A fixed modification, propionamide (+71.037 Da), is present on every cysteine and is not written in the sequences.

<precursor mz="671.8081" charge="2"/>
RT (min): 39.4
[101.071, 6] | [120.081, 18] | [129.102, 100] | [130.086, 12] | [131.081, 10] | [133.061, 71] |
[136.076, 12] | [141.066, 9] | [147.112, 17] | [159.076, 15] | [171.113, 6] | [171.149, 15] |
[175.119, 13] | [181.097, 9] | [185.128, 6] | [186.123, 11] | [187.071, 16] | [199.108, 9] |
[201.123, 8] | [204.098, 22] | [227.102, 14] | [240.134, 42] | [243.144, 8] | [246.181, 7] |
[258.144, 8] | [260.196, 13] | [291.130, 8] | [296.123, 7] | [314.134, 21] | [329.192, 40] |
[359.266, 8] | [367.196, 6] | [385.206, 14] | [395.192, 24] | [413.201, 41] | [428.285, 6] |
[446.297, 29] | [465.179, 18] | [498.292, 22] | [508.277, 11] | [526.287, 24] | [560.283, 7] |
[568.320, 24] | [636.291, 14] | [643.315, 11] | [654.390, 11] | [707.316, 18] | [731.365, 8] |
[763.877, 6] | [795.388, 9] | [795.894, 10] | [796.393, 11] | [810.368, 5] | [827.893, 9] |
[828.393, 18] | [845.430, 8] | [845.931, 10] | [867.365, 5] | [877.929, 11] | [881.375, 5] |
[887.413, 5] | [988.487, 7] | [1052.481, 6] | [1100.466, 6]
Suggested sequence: GGKPGYM(ox)PTFSAN - 0.95
Mods: oxidation on M7; Molecular formula: C59H87N15O19S; Monoisotopic mass: 1341.6023 Da; Mass error: -0.5 ppm; Bond coverage: 6 of 12; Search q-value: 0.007; From protein: Chlorophyll a-b binding protein, chloroplastic (PANT1444_LOCUS19388, A0A7S0NE68); Residues: 3-15; Stretches of unproven order: G1-K3, P4-Y6, P8-F10
Peak annotations:
120.08 → imm(F)
133.06 → y(1)
136.08 → imm(Y)
187.07 → y(2)-NH3
204.10 → y(2)
243.14 → b(3)
291.13 → y(3)
465.18 → internal-PGYM(ox)
560.28 → b(6)
636.29 → y(6)
643.32 → b(7)-CH4SO
707.32 → b(7)
887.41 → b(9)-H2O
988.49 → b(10)-CH4SO
1052.48 → b(10)
1100.47 → y(10)

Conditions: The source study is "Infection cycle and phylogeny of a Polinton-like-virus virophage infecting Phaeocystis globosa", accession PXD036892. The study isolates and characterises a virophage (PgVV-14T) that co-infects the alga Phaeocystis globosa together with the giant virus PgV-14T. Proteomics was done on purified viral particles, a virophage-only lysate, and infected versus control cells at early, middle and late infection (4, 6 and 8 h). Protein digestion was performed with trypsin. MS2 fragmentation method: HCD.